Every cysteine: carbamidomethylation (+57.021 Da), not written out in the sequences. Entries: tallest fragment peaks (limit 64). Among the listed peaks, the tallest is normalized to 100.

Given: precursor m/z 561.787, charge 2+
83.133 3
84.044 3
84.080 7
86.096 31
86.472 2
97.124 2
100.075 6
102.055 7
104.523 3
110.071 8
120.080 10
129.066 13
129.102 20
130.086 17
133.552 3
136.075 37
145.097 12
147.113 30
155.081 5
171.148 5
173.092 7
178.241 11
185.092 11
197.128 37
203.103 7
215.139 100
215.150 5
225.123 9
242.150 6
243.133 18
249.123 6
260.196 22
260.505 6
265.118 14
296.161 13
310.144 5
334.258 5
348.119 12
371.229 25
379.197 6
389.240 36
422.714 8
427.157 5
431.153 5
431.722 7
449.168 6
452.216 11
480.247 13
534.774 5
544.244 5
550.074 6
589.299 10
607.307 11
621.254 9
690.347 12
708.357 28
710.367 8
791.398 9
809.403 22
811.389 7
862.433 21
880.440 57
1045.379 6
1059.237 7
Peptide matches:
* EIATTW[Dioxidation]EIK (prob. 0.90)
Matched intensity: 67%; Cleavages seen: 7 of 8; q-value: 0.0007; Neutral mass: 1121.559 Da
Peak labels: imm(E-H2O) = 84.044, imm(K-NH3) = 84.080, imm(L/I) = 86.096, a1 = 102.055, y1-H2O = 129.102, y1-NH3 = 130.086, internal AT-CO = 145.097, y1 = 147.113, internal AT-H2O = 155.081, internal AT = 173.092, internal TT-H2O = 185.092, internal TT = 203.103, a2 = 215.139, b2-H2O = 225.123, b2 = 243.133, y2 = 260.196, b3-H2O = 296.161, internal W[Dioxidation]E = 348.119, y3-H2O = 371.229, y3 = 389.240, internal TW[Dioxidation]E-H2O = 431.153, y7-H2O^2 = 431.722, internal TW[Dioxidation]E = 449.168, y4-H2O = 589.299, y4 = 607.307, y5-H2O = 690.347, y5 = 708.357, y6-H2O = 791.398, y6 = 809.403, y7-H2O = 862.433, y7 = 880.440

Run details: The sample was sourced from Prevotella intermedia ATCC 25611 = DSM 20706. Recorded for this sample: strain: ATCC 25611; medium: brain-heart infusion and tryptic soy broth with hemin, vitamin K and cysteine; time: 24 h growth. The peptides result from digestion with trypsin. Instrument: Orbitrap Fusion Lumos.